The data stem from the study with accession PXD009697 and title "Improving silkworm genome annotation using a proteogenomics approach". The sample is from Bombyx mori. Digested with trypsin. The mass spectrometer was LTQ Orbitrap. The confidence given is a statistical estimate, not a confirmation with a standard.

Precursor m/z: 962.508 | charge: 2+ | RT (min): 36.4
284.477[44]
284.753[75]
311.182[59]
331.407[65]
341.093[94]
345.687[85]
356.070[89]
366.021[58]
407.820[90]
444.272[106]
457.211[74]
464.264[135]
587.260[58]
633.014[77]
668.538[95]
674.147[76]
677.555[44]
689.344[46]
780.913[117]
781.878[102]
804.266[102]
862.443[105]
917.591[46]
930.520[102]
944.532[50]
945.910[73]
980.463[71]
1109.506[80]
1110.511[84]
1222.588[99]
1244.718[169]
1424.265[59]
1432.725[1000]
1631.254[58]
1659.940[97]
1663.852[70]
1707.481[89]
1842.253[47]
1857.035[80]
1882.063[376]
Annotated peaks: 464.264 b8-NH3(2+) | 689.344 y7 | 780.913 y14(2+) | 862.443 y15(2+) | 944.532 b8 | 980.463 y9 | 1109.506 y10 | 1110.511 y10 isotope | 1222.588 y11 | 1432.725 y13 | 1663.852 b14
Rank 1: SIYKPILEYQLAEDGGK
P(correct): 99%
Competing matches: none close
Mods: none; Molecular formula: C88H138N20O28; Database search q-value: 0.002; Neutral mass: 1923.001 Da